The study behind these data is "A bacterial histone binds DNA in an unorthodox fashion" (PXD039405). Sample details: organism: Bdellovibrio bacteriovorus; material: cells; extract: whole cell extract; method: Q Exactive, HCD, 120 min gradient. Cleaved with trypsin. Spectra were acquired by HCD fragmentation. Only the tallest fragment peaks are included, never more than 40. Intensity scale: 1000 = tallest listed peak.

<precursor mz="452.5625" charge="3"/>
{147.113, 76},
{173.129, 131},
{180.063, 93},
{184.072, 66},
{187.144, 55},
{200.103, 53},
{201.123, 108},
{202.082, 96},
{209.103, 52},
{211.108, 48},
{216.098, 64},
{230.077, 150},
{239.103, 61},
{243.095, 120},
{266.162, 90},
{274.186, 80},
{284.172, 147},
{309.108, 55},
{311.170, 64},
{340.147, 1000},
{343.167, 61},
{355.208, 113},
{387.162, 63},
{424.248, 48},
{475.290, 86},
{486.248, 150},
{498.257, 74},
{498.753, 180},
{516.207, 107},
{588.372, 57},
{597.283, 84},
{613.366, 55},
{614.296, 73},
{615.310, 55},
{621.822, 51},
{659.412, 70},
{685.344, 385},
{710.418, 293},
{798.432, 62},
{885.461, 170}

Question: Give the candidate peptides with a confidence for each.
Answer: NDLQSIAQMAHK (very strong, 99%)

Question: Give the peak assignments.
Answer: 685.34: y6 | 498.75: y9-17^2 | 885.46: y8 | 230.08: b2 | 486.25: y4 | 284.17: y2 | 355.21: y3 | 202.08: a2 | 266.16: y2-18 | 597.28: y5-17 | 147.11: y1 | 498.26: y9-18^2 | 798.43: y7

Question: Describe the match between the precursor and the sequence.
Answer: m/z (calc) = 452.5627; error = -0.5 ppm.